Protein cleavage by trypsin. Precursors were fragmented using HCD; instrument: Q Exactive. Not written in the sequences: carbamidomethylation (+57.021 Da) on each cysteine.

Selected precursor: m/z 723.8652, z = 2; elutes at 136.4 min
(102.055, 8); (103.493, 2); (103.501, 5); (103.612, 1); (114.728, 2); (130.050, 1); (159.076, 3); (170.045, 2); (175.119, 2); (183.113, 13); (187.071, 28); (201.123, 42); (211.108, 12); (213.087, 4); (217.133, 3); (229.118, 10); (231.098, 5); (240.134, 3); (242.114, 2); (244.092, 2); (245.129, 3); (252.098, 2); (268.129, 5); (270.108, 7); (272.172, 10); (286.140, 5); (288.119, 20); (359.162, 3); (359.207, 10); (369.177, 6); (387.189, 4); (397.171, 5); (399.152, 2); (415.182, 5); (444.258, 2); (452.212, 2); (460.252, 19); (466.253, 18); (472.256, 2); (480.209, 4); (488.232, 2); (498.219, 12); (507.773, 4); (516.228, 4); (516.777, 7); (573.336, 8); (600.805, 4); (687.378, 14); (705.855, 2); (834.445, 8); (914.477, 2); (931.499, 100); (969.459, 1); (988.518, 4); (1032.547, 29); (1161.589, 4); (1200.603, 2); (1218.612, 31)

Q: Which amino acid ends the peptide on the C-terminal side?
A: Residue: arginine (R).

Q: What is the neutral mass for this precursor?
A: It comes to 1445.716 Da, via (m/z − 1.00728) × 2.

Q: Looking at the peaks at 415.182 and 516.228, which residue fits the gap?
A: The gap comes to 101.046. The residue that fits is threonine (T), residue mass 101.048.

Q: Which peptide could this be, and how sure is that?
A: EVGETPFNLTSPR, very high

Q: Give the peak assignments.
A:
- 102.055: a1
- 159.076: internal GE-CO
- 175.119: y1
- 187.071: internal GE
- 201.123: a2
- 211.108: b2-H2O
- 213.087: internal ET-H2O
- 217.133: internal PF-CO
- 229.118: b2
- 231.098: internal ET
- 245.129: internal PF
- 268.129: b3-H2O
- 270.108: internal GET-H2O
- 272.172: y2
- 286.140: b3
- 288.119: internal GET
- 359.207: y3
- 387.189: a4
- 397.171: b4-H2O
- 415.182: b4
- 460.252: y4
- 466.253: y8²⁺
- 472.256: internal PFNL
- 488.232: a5
- 498.219: b5-H2O
- 507.773: y9-H2O²⁺
- 516.228: b5
- 516.777: y9²⁺
- 573.336: y5
- 600.805: y11-H2O²⁺
- 687.378: y6
- 834.445: y7
- 914.477: y8-NH3
- 931.499: y8
- 969.459: b9-H2O
- 1032.547: y9
- 1161.589: y10
- 1200.603: y11-H2O
- 1218.612: y11

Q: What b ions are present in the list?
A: b2, b3, b4 and b5.

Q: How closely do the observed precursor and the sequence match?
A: Theoretical m/z = 723.8648, thus error = +0.5 ppm.

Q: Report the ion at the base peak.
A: m/z 931.499 is labelled y8, which refers to the last 8 residues (PFNLTSPR), charge 1+.